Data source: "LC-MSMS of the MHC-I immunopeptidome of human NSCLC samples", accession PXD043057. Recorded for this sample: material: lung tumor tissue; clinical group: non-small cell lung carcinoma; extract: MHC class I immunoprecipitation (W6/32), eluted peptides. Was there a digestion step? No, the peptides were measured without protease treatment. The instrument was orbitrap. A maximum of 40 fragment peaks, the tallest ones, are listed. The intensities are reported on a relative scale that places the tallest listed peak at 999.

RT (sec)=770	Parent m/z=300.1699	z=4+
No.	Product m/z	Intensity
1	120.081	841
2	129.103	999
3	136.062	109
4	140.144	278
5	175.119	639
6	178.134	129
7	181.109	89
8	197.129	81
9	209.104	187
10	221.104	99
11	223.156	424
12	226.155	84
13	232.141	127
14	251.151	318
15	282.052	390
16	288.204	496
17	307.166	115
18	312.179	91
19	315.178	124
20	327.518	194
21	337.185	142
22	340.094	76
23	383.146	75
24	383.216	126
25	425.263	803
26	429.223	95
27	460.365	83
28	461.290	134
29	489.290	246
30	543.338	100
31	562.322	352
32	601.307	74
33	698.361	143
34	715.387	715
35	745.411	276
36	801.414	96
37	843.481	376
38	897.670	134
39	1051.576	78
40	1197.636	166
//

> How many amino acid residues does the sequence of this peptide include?
Its length is 9 residues.

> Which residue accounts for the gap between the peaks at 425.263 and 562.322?
The two peaks differ by 137.059; this matches histidine (H), residue mass 137.059.

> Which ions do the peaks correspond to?
y1 175.119
a2 223.156
b2 251.151
y2 288.204
y3 425.263
y4 562.322
y6-H2O 801.414

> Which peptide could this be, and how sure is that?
{"HLKEQHHIR": 0.99}

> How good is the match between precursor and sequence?
-1.8 ppm, based on a calculated m/z of 300.1704.

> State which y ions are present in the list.
y1, y2, y3 and y4.